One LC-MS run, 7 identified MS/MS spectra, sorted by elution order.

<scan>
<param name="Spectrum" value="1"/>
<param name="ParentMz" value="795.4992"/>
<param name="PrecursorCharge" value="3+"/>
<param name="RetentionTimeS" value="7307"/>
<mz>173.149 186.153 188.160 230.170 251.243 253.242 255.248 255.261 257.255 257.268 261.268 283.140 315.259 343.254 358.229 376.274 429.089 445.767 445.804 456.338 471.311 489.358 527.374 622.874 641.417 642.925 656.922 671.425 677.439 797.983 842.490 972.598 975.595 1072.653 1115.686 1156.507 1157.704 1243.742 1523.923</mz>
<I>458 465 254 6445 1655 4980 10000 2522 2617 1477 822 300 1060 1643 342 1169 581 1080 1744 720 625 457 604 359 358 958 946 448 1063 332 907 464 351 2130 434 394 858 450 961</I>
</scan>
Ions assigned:
ion	m/z
y1	376.274
y2	489.358
y4	677.439
y7	975.595
y8	1072.653
b1	343.254
b2	456.338
b3	527.374
b4	641.417
b6	842.490
b8++	656.922
b10	1523.923
b11++	797.983
a1	315.259
int PNA	283.140
whole tag	230.170
Proposed sequence: [TMT6plex]-LIANSNLK[TMT6plex]PNALSTLK[TMT6plex]
Probability: 0.99
Next best: none
Monoisotopic mass: 2383.4771 Da
Intensity explained: 36%
Organism: Cyprinodon variegatus
Observed mass: 2383.476 Da
Order not shown by the fragments: S5-N6, L7-K8, S13-T14

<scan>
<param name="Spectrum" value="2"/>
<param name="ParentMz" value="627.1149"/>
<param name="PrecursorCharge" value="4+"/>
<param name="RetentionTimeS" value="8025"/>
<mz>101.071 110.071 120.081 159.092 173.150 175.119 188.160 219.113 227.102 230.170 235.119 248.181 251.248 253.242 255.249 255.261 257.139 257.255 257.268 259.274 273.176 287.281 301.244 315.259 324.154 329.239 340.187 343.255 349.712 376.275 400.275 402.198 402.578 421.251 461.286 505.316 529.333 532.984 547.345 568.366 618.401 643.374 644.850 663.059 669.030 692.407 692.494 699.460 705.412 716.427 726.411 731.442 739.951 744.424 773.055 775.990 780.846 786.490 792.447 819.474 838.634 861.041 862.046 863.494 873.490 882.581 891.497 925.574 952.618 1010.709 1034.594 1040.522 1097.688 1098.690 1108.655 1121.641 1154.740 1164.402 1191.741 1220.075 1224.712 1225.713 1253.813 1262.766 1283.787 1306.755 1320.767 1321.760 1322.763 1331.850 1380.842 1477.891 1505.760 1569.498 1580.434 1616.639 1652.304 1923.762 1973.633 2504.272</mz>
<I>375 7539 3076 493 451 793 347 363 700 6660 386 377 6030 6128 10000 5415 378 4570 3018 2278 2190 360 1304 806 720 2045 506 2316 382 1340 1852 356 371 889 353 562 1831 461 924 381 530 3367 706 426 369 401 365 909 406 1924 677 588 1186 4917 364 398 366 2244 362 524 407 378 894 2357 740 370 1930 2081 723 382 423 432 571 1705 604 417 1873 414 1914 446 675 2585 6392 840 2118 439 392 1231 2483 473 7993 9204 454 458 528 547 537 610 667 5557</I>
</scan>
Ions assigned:
ion	m/z
y1	376.275
y2	505.316
y3	618.401
y5	786.490
y8	1154.740
y9	1283.787
y10	1380.842
y11	1477.891
b1	343.255
b2	529.333
b3	643.374
b4	744.424
b5	891.497
b4-H2O	726.411
a1	315.259
a4	716.427
a5	863.494
int PPE	324.154
int PEL	340.187
int PPELVR	692.407
Imm-H	110.071
Imm-F	120.081
Imm-W	159.092
whole tag	230.170
Proposed sequence: [TMT6plex]-LWNTFHPPELVRPALEK[TMT6plex]
Probability: 0.99
Next best: none
Monoisotopic mass: 2504.4309 Da
Intensity explained: 40%
Organism: Cyprinodon variegatus
Observed mass: 2504.430 Da
Order not shown by the fragments: L10-R12, P13-A14

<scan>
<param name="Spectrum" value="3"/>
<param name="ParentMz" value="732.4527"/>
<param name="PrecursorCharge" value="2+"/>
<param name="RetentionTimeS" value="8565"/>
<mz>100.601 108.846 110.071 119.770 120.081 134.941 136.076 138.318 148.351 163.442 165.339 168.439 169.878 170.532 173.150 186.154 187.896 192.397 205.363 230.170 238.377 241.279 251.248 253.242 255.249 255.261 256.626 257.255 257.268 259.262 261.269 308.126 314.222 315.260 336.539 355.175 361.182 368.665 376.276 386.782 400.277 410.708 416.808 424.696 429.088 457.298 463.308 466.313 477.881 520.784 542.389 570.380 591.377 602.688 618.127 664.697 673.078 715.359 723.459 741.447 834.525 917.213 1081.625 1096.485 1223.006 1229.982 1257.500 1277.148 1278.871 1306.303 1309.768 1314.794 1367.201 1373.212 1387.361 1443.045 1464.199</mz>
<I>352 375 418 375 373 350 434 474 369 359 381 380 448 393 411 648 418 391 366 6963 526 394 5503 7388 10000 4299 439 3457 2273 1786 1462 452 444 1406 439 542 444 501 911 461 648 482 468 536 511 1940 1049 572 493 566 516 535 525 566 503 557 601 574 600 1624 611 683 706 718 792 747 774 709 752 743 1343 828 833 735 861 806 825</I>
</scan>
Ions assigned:
ion	m/z
y1	376.276
y2	463.308
y4	723.459
b2	400.277
b3	457.298
b4	570.380
b6	741.447
a1	315.260
a4	542.389
Imm-F	120.081
whole tag	230.170
Proposed sequence: [TMT6plex]-LGGIGNFLSK[TMT6plex]
Probability: 0.90
Next best: none
Monoisotopic mass: 1462.8913 Da
Intensity explained: 19%
Organism: Cyprinodon variegatus
Observed mass: 1462.891 Da
Order not shown by the fragments: L1-G2, G5-N6, F7-L8

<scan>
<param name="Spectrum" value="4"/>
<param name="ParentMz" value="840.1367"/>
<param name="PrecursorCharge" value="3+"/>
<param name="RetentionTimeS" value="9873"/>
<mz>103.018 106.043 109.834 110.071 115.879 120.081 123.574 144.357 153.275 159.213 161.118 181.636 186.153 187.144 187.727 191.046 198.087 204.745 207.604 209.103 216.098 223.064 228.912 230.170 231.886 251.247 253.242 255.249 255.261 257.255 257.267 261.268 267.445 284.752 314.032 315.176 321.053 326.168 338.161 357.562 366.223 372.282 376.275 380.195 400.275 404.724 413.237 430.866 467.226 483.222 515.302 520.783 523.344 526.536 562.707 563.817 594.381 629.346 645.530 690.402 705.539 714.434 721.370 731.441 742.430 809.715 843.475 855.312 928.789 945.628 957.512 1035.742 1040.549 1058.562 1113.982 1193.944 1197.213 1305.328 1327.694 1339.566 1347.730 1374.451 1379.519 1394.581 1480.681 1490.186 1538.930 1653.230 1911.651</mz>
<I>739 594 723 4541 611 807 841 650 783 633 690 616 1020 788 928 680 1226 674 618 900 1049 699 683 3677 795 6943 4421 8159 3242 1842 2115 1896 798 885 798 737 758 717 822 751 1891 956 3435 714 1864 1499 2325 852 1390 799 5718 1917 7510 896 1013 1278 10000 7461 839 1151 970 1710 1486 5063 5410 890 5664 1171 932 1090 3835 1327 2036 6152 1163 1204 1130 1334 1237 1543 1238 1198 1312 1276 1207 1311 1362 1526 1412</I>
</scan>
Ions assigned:
ion	m/z
y1	376.275
y2	523.344
y3	594.381
y4	731.441
y4++	366.223
b2	400.275
b3	515.302
b4	629.346
b5	742.430
b6	843.475
b7	957.512
b8	1058.562
b8-H2O	1040.549
b11-H2O	1327.694
a2	372.282
a5	714.434
int TN-H2O	198.087
int HA	209.103
int TN	216.098
int ELH	380.195
int SELH	467.226
Imm-H	110.071
Imm-F	120.081
whole tag	230.170
Proposed sequence: [TMT6plex]-GIDNLTNTLSSLSELHAFK[TMT6plex]
Probability: 0.99
Next best: none
Monoisotopic mass: 2517.3844 Da
Intensity explained: 49%
Organism: Cyprinodon variegatus
Observed mass: 2517.388 Da
Order not shown by the fragments: G1-I2, L9-L15

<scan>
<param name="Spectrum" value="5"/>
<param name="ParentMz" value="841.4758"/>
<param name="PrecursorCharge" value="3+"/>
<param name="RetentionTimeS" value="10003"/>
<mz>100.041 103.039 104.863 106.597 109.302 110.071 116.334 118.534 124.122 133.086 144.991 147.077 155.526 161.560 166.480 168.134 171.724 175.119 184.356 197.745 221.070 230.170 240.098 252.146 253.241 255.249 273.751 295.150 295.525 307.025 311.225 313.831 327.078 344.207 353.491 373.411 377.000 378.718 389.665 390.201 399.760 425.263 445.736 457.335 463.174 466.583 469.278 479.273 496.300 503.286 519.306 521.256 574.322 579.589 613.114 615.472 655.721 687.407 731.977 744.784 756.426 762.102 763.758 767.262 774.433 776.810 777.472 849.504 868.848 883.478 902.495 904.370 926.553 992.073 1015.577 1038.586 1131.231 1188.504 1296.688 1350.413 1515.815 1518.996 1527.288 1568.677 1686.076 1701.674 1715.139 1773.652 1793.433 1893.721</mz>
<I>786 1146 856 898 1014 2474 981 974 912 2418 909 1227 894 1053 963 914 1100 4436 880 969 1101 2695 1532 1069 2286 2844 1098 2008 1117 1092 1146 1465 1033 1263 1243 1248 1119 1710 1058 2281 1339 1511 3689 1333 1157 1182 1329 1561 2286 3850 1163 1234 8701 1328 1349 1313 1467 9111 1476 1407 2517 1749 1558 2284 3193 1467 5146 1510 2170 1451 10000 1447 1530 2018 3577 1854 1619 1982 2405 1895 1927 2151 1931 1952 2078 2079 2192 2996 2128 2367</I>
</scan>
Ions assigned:
ion	m/z
y1	175.119
y3	425.263
y4	496.300
y7	777.472
y9	1038.586
b1	390.201
b2	503.286
b3	574.322
b4	687.407
b5	774.433
b6	902.495
b7	1015.577
y2-NH3	295.150
y4-NH3	479.273
b5-H2O	756.426
Imm-H	110.071
whole tag	230.170
Proposed sequence: [TMT6plex]-C[Carbamidomethyl]IALSQLLVEQNFPAIAIHR
Probability: 0.99
Next best: none
Monoisotopic mass: 2521.4042 Da
Intensity explained: 38%
Organism: Cyprinodon variegatus
Observed mass: 2521.406 Da
Order not shown by the fragments: L8-Q11, N12-F13, P14-I16, I18-H19

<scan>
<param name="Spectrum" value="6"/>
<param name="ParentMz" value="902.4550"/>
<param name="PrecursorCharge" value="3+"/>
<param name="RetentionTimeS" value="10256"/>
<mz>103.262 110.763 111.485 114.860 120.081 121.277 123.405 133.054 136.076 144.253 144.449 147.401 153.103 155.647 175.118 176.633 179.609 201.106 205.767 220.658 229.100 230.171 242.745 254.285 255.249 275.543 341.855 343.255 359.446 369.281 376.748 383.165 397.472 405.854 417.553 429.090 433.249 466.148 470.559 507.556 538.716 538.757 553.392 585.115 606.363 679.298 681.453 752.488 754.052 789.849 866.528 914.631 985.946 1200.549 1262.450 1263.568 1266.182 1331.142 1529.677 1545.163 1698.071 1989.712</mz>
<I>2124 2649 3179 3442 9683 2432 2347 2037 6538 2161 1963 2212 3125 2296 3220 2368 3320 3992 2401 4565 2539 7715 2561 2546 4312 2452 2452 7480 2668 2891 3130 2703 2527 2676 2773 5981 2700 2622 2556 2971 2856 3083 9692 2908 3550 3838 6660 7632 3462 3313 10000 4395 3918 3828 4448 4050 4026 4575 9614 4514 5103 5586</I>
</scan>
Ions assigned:
ion	m/z
y1	175.118
y6	679.298
y11	1200.549
y14	1529.677
b1	343.255
b3	553.392
b4	681.453
b5	752.488
b6	866.528
Imm-F	120.081
Imm-Y	136.076
whole tag	230.171
Proposed sequence: [TMT6plex]-LPLQANFYPMTSSSFLQDSSSR
Probability: 0.90
Next best: none
Monoisotopic mass: 2704.3370 Da
Intensity explained: 35%
Organism: Cyprinodon variegatus
Observed mass: 2704.343 Da
Order not shown by the fragments: P2-L3, F7-Y8, P9-T11, S12-L16, Q17-S21

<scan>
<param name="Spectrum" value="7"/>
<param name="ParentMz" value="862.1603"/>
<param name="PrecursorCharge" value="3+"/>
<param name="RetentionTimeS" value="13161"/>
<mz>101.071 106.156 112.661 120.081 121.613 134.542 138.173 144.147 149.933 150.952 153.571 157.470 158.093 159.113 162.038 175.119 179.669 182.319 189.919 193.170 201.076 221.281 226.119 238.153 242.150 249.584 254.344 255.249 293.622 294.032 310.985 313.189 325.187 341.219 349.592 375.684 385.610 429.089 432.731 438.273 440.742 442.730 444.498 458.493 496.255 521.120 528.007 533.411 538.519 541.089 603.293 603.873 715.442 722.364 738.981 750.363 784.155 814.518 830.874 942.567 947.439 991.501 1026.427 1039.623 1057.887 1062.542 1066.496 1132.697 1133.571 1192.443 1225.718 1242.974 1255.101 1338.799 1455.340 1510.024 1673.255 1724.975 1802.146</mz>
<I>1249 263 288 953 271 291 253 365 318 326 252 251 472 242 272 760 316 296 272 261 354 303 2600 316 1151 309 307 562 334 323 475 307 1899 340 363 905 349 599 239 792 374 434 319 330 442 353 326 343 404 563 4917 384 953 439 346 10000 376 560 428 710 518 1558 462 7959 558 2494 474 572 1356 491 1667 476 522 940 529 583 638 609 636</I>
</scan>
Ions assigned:
ion	m/z
y1	175.119
y6	715.442
y7	814.518
y8	942.567
y9	1039.623
y11	1225.718
y12	1338.799
b4	603.293
b5	750.363
b7	991.501
b8	1062.542
b9	1133.571
y1-NH3	158.093
a5	722.364
int PQ	226.119
int LQ	242.150
int LQA	313.189
int VPQ	325.187
int QVL	341.219
int PQVL	438.273
Imm-Q	101.071
Imm-F	120.081
Proposed sequence: [TMT6plex]-NSGDFLQAALLSVPQVLQISVR
Probability: 0.99
Next best: none
Monoisotopic mass: 2583.4587 Da
Intensity explained: 66%
Observed mass: 2583.459 Da
Order not shown by the fragments: N1-D4, L6-Q7, S12-V13, L17-V21

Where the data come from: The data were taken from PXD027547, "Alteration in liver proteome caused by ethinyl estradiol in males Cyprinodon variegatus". The sample is from Cyprinodon variegatus. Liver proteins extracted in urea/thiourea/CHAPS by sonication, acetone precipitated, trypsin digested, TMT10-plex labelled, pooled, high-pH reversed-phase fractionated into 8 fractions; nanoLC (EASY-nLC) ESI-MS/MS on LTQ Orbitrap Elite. Conditions of this sample: run type: fraction series; material: liver; sex: male; TMT mix: 5 ethinyl estradiol 100 ng/L pools and 5 solvent control (DMSO) pools; time: 7 days exposure. Cleavage enzyme: trypsin. Note that the instrument was LTQ Orbitrap Elite.